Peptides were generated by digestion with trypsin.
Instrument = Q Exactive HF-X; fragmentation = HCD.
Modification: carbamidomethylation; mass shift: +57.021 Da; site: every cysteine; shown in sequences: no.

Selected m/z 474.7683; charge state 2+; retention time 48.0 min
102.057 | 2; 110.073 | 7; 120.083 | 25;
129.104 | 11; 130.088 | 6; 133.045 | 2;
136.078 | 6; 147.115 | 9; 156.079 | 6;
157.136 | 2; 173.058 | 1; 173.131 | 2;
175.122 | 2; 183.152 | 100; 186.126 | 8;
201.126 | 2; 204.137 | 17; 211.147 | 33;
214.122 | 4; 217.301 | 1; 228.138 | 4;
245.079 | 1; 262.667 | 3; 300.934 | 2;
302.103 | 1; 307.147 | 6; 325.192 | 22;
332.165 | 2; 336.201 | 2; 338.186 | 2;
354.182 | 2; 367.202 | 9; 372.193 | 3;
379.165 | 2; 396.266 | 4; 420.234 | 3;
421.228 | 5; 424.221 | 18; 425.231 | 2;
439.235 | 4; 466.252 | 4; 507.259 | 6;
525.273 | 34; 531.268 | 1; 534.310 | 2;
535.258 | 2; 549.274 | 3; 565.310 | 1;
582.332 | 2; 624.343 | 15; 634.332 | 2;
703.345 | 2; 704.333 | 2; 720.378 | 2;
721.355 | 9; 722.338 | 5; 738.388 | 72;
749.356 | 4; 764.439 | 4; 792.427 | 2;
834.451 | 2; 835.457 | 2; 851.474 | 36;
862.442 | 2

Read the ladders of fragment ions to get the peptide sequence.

The 2+ precursor ion, m/z 474.7683, has neutral mass 947.522 Da.

y ions: C-terminus first, starting mass water plus a proton (19.018):
y1 147.115: +128.097 = K
y2 204.137: +57.022 = G
y3 367.202: +163.065 = Y
y4 424.221: +57.019 = G
y5 525.273: +101.052 = T
y6 624.343: +99.070 = V
y7 738.388: +114.045 = N
y8 851.474: +113.086 = L/I
From the last y ion up to MH+: 97.06 = P

b series, N-terminal end first, starting from the mass of a proton (1.007):
b2 211.147: +210.140 = a gap that fits L/I + P (order open)
b3 325.192: +114.045 = N
b? 582.332: +257.140 = a gap that fits E + K, or R + T (order open)
Remainder from the last b ion to MH+ minus water: 348.19 = residues left unassigned

PLNVTGYGK is the matched peptide, and its calculated mass is 947.508 Da. Caveat: nothing in these steps tells L from I.

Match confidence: firm, 99%
Fragment matches:
y1	147.115
y2	204.137
y3	367.202
y4	424.221
y5	525.273
y6	624.343
y7	738.388
y8	851.474
b2	211.147
b3	325.192
b6	582.332
y1-H2O	129.104
y1-NH3	130.088
y2-H2O	186.126
y5-H2O	507.259
y7-H2O	720.378
y7-NH3	721.355
y8-NH3	834.451
b6-NH3	565.310
a2	183.152
p-NH3(2+)	466.252
internal VT-CO	173.131
internal VT	201.126
internal NV	214.122
internal LN	228.138
internal NVTG	372.193
internal TGYG	379.165
immonium Y	136.078
y8-NH3 13C	835.457